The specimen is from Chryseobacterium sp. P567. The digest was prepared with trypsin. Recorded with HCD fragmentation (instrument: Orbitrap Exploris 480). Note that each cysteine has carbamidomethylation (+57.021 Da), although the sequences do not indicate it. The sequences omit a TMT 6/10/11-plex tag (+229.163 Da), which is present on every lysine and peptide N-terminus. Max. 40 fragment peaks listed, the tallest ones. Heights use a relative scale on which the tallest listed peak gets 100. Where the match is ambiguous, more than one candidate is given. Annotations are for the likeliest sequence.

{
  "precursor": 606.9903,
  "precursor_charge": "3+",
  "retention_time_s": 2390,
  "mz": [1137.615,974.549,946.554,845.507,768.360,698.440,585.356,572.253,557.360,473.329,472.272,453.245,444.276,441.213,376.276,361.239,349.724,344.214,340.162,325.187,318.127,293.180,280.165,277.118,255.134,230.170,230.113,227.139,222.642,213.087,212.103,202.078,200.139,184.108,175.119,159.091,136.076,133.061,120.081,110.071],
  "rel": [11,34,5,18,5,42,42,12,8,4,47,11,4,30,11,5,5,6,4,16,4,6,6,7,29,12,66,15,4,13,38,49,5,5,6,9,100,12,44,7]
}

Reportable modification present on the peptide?
No, none.

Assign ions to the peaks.
133.061 y1 +N; 230.113 y2 +P; 344.214 b1 +N; 472.272 b2 +Q; 585.356 b3 +I; 698.440 b4 +L; 845.507 b5 +F; 974.549 b6 +E; 1137.615 b7 +Y; 212.103 y2-18; 213.087 y2-17; 340.162 y3-18; 453.245 y4-18; 444.276 a2; 557.360 a3; 946.554 a6; 277.118 internal FE; 325.187 internal PNI; 120.081 imm(F); 136.076 imm(Y); 230.170 tag ion

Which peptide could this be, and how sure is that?
NQILFEYPNIQPN, very strong

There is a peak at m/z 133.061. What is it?
The signal at m/z 133.061 corresponds to y1, namely the last residue (N), charge 1+.

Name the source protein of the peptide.
Gfo/Idh/MocA family oxidoreductase (EG352_06145, A0A1Z3W1Z0, Chryseobacterium indologenes), residues 266 to 278; number of other genes with the same peptide: 4.

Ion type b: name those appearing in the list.
b1, b2, b3, b4, b5, b6 and b7.

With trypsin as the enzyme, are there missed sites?
Missed sites: 0.